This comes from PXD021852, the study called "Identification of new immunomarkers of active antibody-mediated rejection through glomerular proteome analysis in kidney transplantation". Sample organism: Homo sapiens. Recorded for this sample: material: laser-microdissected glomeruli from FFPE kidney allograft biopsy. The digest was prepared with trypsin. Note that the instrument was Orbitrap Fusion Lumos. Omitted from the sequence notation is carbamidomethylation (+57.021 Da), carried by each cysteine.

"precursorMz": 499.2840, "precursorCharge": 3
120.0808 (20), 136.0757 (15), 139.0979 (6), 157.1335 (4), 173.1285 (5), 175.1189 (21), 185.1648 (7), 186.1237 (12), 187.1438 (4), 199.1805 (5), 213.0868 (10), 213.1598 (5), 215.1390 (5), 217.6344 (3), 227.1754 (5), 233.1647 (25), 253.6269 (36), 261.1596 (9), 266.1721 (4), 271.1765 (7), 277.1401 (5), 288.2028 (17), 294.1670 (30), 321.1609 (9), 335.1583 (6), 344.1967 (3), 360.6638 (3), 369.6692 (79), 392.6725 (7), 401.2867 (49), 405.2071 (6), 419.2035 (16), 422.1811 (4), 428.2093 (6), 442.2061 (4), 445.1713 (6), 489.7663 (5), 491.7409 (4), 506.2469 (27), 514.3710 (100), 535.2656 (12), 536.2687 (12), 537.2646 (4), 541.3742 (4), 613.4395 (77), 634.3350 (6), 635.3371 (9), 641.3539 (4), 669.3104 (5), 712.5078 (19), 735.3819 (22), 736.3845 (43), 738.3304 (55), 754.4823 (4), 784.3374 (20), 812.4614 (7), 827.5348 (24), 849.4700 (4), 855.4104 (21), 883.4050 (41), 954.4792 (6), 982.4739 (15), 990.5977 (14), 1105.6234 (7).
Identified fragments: y1 +R (175.1189) | y2 +L (288.2028) | y3 +L (401.2867) | y4 +L (514.3710) | y5 +V (613.4395) | y6 +V (712.5078) | y7 +S[Formyl] (827.5348) | y8 +Y (990.5977) | y9 +D (1105.6234) | b2 +RH (294.1670) | b4 +PD (506.2469) | b4++ (253.6269) | b5 +Y (669.3104) | b5++ (335.1583) | b6 +S[Formyl] (784.3374) | b6++ (392.6725) | b7 +V (883.4050) | b7++ (442.2061) | b8 +V (982.4739) | b8++ (491.7409) | y2-NH3 (271.1765) | b2-NH3 (277.1401) | a2 (266.1721) | a7 (855.4104) | a8 (954.4792) | int(VL-CO) (185.1648) | int(LL-CO) (199.1805) | int(PD) (213.0868) | int(VL) (213.1598) | int(LL) (227.1754) | immonium Y (136.0757)
Peptide candidates:
#1 RHPDYS[Formyl]VVLLLR | 90%
PTMs: formylation on S6; Protein: Albumin (ALB, P02768); Location: 361-372; Precursor neutral mass: 1494.830 Da